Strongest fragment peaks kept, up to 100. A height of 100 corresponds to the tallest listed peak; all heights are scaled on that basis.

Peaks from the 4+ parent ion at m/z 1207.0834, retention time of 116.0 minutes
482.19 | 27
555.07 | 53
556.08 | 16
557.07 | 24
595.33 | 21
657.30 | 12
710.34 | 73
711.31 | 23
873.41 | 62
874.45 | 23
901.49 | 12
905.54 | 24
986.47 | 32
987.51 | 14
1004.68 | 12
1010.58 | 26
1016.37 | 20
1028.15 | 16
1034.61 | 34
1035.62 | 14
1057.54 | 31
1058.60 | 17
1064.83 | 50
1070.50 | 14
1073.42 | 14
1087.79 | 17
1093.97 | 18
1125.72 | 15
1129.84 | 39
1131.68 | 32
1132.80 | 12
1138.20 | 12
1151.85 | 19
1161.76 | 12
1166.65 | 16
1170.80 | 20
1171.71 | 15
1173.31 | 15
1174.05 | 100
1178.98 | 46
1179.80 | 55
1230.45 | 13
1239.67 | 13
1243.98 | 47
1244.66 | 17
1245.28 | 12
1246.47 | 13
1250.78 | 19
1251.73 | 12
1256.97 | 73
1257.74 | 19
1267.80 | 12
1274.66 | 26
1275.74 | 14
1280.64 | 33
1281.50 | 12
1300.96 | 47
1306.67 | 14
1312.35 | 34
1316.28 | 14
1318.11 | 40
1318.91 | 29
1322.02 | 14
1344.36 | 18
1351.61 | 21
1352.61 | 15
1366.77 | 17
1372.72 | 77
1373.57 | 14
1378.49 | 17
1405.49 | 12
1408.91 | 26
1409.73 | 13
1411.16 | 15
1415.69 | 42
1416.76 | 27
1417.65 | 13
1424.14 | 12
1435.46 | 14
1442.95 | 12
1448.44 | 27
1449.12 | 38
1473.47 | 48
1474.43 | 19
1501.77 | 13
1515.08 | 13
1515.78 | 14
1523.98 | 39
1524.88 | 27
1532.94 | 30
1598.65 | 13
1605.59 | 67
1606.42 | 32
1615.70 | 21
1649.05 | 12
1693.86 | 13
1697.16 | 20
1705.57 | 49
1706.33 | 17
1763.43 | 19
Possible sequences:
* (+304.21)-VSDTVVEPYN(+0.98)ATLSVHQLVENTDETYSIDNEALYDIC(+57.02)FR, low
* (+304.21)-VSDTVVEPYNATLSVHQLVEN(+0.98)TDETYSIDNEALYDIC(+57.02)FR, very low
* (+304.21)-VSDTVVEPYNATLSVHQLVENTDETYSIDNEALYDIC(+57.02)FR with an M+1 precursor, very low
* (+304.21)-VSDTVVEPYNATLSVHQ(+0.98)LVENTDETYSIDNEALYDIC(+57.02)FR, very low
Protein match: Tubulin beta-2A chain (TUBB2A, Q13885)
Location: 175-213
Species: Homo sapiens
Measured neutral mass: 4824.304 Da
Explained peaks under the best match:
482.19 → y3
595.33 → y4
710.34 → y5
711.31 → y5 13C
873.41 → y6
874.45 → y6 13C
905.54 → b6
986.47 → y7
987.51 → y7 13C
1034.61 → b7
1035.62 → b7 13C
1057.54 → y8
1058.60 → y8 13C
1131.68 → b8
1132.80 → b8 13C
1179.80 → b19²⁺
1243.98 → b20²⁺
1300.96 → b21²⁺
1415.69 → y11
1416.76 → y11 13C
1473.47 → y24²⁺
1605.59 → b26²⁺
1615.70 → y13
1763.43 → b29²⁺

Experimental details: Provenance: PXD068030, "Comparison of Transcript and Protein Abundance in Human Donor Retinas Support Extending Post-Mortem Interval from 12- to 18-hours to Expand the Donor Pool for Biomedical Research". The sample was prepared from Homo sapiens. The sample: material: retina (macular punch inferior to fovea); mixed in multiplex: post-mortem interval 12 h and 18 h, 7 donors; fraction: high pH fraction 22% acetonitrile. The peptides come from proteins digested with trypsin. Instrument and fragmentation method: Orbitrap Eclipse, CID. Fragment masses are of low resolution, good to about 0.5 m/z.